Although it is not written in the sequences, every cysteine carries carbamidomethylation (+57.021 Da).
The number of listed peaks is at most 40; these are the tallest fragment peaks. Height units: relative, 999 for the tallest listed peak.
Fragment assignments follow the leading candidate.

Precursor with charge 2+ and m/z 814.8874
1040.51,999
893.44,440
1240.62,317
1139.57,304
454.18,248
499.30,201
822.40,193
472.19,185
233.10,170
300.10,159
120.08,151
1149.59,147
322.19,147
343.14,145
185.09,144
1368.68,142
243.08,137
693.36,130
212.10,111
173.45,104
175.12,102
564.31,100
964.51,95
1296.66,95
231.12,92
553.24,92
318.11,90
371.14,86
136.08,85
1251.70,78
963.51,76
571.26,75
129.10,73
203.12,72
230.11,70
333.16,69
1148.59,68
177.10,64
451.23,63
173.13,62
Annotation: immonium F 120.08 | y1 175.12 | internal GAT-H2O 212.10 | internal GAT 230.11 | a2 233.10 | b2-H2O 243.08 | b3-H2O 300.10 | b3 318.11 | y2 322.19 | b4-H2O 371.14 | y3 451.23 | b5-H2O 472.19 | y4 564.31 | b6-H2O 571.26 | y5 693.36 | y6 822.40 | y7 893.44 | y8 1040.51 | y9 1139.57 | y10 1240.62 | y12 1368.68
Best hit: EMGATVFAEELEFR (99%)
Elemental formula: C72H109N17O24S
Calculated mass: 1627.7552 Da
Mass error: +3.1 ppm
Matched intensity: 68%
Bond coverage: 12 of 13
Protein's organism: Sulfurospirillum multivorans
Neutral mass: 1627.760 Da
Likely co-fragmented peptide: GFQFGGAGYMIPNIR (2+), giving b3 333.16 | y4 499.30 | y8 963.51 | y11 1148.59

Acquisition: Species listed for the study: Sulfurospirillum multivorans and Sulfurospirillum cavolei NBRC 109482. Recorded for this sample: material: cells; extract: crude extract, short SDS gel cleanup. The digesting enzyme was trypsin. Fragmentation was carried out by HCD, with Orbitrap Fusion as the instrument.